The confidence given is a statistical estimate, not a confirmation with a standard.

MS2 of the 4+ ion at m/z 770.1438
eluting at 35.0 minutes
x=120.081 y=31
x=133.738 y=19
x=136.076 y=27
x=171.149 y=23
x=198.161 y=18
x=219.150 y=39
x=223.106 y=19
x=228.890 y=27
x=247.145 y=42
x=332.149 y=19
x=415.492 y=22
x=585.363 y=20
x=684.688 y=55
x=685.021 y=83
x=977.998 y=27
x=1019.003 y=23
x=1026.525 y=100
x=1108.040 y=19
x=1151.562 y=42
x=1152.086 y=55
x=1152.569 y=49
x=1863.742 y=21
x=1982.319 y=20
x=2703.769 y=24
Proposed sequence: VFTTEVVSYPEMVHIGPDKDFTPVIEK [0.60]
Peak assignments:
x=120.081 y=31 immonium F
x=133.738 y=19 n/a
x=136.076 y=27 immonium Y
x=171.149 y=23 n/a
x=198.161 y=18 n/a
x=219.150 y=39 a2
x=223.106 y=19 n/a
x=228.890 y=27 n/a
x=247.145 y=42 b2
x=332.149 y=19 n/a
x=415.492 y=22 n/a
x=585.363 y=20 y5
x=684.688 y=55 y18 3+
x=685.021 y=83 y18 3+ 13C
x=977.998 y=27 y17 2+
x=1019.003 y=23 n/a
x=1026.525 y=100 b9
x=1108.040 y=19 y19 2+
x=1151.562 y=42 y20 2+
x=1152.086 y=55 n/a
x=1152.569 y=49 n/a
x=1863.742 y=21 n/a
x=1982.319 y=20 n/a
x=2703.769 y=24 n/a

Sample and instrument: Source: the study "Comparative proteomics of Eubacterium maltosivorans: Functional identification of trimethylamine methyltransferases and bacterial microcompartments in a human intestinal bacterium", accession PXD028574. In terms of species, the sample is from Eubacterium maltosivorans. Cleavage enzyme: trypsin. Instrument: Orbitrap Exploris 480 (fragmentation by HCD).